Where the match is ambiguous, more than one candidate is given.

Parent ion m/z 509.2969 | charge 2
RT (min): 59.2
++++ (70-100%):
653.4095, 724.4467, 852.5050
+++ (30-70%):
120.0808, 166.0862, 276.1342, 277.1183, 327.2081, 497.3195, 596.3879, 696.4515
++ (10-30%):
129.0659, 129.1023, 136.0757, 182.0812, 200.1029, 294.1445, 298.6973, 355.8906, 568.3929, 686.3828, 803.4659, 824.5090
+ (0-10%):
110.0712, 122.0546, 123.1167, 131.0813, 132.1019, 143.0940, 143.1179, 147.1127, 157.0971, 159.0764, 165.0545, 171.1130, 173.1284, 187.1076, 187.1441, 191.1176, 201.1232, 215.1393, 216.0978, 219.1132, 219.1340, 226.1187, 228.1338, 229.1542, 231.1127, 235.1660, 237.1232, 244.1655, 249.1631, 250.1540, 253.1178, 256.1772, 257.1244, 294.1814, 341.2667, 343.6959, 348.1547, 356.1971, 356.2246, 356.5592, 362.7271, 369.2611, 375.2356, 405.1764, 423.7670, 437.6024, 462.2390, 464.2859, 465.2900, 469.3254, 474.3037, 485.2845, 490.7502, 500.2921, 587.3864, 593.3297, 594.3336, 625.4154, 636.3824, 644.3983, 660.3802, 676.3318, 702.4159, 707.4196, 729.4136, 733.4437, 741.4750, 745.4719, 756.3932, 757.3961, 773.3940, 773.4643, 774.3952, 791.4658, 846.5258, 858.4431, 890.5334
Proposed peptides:
  RVIQVGAQF (confidence 0.99)
Molecular formula: C46H76N14O12
Theoretical neutral mass: 1016.5767 Da
Mass error: +2.5 ppm
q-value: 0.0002
Peak assignments: {"724.4467": "b7", "653.4095": "b6", "852.5050": "b8", "497.3195": "b4", "596.3879": "b5", "166.0862": "y1", "277.1183": "y2-NH3", "696.4515": "a7", "327.2081": "b6^2+", "120.0808": "imm F", "276.1342": "y2-H2O", "568.3929": "a5", "824.5090": "a8", "298.6973": "b5^2+", "294.1445": "y2", "129.1023": "VG-CO internal", "129.0659": "GA internal", "200.1029": "AQ internal", "249.1631": "b4^2+", "369.2611": "b3", "257.1244": "GAQ internal", "362.7271": "b7^2+", "348.1547": "y3-NH3", "405.1764": "y4-NH3", "636.3824": "b6-NH3", "341.2667": "a3", "228.1338": "QV internal", "469.3254": "a4", "256.1772": "b2", "707.4196": "b7-NH3", "500.2921": "p-H2O^2+", "157.0971": "VG internal", "625.4154": "a6"}

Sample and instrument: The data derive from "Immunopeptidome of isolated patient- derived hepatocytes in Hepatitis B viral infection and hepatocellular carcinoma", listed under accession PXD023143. Organism(s): Homo sapiens. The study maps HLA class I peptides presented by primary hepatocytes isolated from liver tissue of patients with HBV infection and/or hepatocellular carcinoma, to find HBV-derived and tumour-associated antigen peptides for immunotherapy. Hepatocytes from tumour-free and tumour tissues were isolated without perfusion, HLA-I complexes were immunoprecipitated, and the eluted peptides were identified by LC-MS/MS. Conditions of this sample: extract: HLA-I bound peptides (immunoprecipitation). There was no protease digestion in this experiment. The measurements used Orbitrap Fusion Lumos as the mass spectrometer and HCD for fragmentation.